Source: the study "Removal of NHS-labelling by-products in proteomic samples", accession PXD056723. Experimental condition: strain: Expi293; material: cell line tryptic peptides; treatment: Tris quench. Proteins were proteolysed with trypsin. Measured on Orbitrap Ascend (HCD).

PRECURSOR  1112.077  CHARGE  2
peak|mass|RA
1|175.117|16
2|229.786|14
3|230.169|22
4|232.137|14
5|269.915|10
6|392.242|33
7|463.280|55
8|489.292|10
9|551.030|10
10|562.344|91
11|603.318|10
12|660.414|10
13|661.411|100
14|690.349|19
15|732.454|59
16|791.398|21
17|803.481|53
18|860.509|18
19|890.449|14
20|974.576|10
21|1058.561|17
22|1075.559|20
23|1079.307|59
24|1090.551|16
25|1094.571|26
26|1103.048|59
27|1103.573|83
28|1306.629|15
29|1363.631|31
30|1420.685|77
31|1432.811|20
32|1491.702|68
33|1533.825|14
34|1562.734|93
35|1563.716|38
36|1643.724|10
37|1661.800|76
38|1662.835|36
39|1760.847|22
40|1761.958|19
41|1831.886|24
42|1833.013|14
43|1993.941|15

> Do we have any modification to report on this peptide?
Yes - a TMTpro tag on the N-terminus.

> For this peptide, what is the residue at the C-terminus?
Arginine, i.e. R.

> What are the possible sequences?
(+304.21)-SAVVAAGGGSSGQVTSNGSIGR (very strong, 99%)

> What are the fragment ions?
175.117 [y1], 232.137 [y2], 392.242 [b1], 463.280 [b2], 562.344 [b3], 603.318 [y6], 661.411 [b4], 690.349 [y7], 732.454 [b5], 791.398 [y8], 803.481 [b6], 860.509 [b7], 890.449 [y9], 974.576 [b9], 1075.559 [y11], 1103.573 [p-NH3^2+], 1306.629 [y14], 1363.631 [y15], 1420.685 [y16], 1491.702 [y17], 1533.825 [b15], 1562.734 [y18], 1661.800 [y19], 1760.847 [y20], 1831.886 [y21]

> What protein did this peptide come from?
Putative lipid scramblase CLPTM1 (CLPTM1, O96005, Homo sapiens), residues 12 to 33.

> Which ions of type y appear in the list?
y1, y2, y6, y7, y8, y9, y11, y14, y15, y16, y17, y18, y19, y20 and y21.

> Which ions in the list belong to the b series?
b1, b2, b3, b4, b5, b6, b7, b9 and b15.